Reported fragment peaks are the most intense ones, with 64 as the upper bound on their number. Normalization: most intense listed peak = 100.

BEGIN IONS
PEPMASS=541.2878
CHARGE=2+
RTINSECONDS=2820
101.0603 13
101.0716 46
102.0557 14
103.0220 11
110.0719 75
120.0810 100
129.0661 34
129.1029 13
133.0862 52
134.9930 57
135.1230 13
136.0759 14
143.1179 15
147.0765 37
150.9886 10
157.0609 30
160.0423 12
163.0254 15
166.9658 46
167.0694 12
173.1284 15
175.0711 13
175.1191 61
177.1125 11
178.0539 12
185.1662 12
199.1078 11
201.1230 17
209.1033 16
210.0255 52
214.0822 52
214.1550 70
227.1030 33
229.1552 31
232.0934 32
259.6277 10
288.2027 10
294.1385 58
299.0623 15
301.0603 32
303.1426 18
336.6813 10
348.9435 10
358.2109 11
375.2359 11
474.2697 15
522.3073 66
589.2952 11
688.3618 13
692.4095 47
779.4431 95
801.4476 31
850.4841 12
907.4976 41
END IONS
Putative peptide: SSGASGIFSLR
Chance of being right: 0.99
Mass error: +4.3 ppm
Backbone bonds with an ion: 8 of 10
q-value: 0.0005
Neutral mass: 1080.561 Da
Stretches of unproven order: G6-I7
Fragment assignments: 120.08 -> imm(F), 779.44 -> y7, 522.31 -> y4, 175.12 -> y1, 214.08 -> b3-H2O, 692.41 -> y6, 907.50 -> y9, 147.08 -> a2, 232.09 -> b3, 157.06 -> b2-H2O, 175.07 -> b2, 850.48 -> y8, 375.24 -> y3, 358.21 -> y3-NH3, 288.20 -> y2

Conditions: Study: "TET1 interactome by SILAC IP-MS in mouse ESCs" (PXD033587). This sample is of Mus musculus origin. Recorded for this sample: material: embryonic stem cells; silac mix: Tet1 FLAG IP (light) vs empty vector IP (heavy). Proteolytic enzyme: trypsin. Fragment spectra were generated by HCD and measured on LTQ Orbitrap Velos.